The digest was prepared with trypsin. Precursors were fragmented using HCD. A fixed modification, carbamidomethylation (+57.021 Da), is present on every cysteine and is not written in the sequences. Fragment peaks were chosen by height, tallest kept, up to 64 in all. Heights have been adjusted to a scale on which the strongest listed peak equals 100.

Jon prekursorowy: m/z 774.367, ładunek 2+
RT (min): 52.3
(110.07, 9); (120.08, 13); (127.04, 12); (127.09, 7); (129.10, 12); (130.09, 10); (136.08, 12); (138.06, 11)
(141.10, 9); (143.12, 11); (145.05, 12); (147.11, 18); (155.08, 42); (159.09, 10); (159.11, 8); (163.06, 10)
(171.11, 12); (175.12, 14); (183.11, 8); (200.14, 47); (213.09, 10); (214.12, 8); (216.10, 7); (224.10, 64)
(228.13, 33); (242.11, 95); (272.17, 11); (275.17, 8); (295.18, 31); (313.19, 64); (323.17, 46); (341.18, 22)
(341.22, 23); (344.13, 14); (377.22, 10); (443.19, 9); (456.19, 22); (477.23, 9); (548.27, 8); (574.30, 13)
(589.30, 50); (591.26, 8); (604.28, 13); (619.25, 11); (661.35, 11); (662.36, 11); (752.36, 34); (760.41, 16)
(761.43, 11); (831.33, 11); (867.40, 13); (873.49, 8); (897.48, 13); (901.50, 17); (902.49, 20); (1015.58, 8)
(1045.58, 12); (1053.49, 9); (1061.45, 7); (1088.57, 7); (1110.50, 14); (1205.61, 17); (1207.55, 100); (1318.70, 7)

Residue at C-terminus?
Lysine [K].

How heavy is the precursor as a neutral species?
Taking the proton mass 1.00728 off the m/z and then multiplying by 2 gives 1546.719 Da.

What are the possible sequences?
PGSVPGWDYPDMVK 99%

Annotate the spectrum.
147.11 = y1; 377.22 = y3; 589.30 = y5; 752.36 = y6; 867.40 = y7; 1053.49 = y8; 1110.50 = y9; 1207.55 = y10; 604.28 = y10++; 155.08 = b2; 242.11 = b3; 341.18 = b4; 129.10 = y1-H2O; 130.09 = y1-NH3; 224.10 = b3-H2O; 323.17 = b4-H2O; 127.09 = a2; 214.12 = a3; 313.19 = a4; 213.09 = int PD; 344.13 = int PDM; 443.19 = int PDMV; 456.19 = int PGWD; 619.25 = int PGWDY; 136.08 = immonium Y; 159.09 = immonium W

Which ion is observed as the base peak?
m/z 1207.55 = y10; the last 10 residues (PGWDYPDMVK), charge 1+.

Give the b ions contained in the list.
b2, b3 and b4.

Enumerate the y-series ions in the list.
y1, y3, y5, y6, y7, y8, y9 and y10.

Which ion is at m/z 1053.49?
The signal at m/z 1053.49 is annotated y8: the last 8 residues (WDYPDMVK), charge 1+.